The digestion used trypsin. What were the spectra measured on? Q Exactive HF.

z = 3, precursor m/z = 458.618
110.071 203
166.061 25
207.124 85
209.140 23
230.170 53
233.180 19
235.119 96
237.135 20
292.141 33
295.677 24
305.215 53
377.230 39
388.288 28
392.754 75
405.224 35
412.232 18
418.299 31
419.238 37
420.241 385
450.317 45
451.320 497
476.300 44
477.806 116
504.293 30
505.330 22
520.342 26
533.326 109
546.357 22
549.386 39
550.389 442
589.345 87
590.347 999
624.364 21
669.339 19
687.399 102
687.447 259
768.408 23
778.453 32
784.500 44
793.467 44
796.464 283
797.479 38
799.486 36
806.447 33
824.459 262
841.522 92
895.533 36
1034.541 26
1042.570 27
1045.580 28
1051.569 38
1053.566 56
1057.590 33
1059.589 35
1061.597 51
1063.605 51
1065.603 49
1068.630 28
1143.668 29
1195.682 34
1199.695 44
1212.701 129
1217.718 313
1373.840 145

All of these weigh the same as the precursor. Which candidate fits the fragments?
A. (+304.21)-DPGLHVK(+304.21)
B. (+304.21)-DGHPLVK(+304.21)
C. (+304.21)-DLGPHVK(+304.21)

(C)
For the b and y ions, the match counts are 7 for A, 5 for B and 12 for C.

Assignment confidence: confident, 99%
Assignments: 110.071 [Imm-H], 207.124 [internal-PH-CO], 209.140 [internal-HV-CO], 235.119 [internal-PH], 237.135 [internal-HV], 292.141 [internal-GPH], 305.215 [cleaved tag], 392.754 [y4++], 405.224 [internal-LGPH], 420.241 [b1], 451.320 [y1], 477.806 [y6++], 505.330 [a2], 533.326 [b2], 550.389 [y2], 590.347 [b3], 687.399 [b4], 687.447 [y3], 784.500 [y4], 796.464 [a5], 806.447 [b5-H2O], 824.459 [b5], 841.522 [y5], 1373.840 [parent]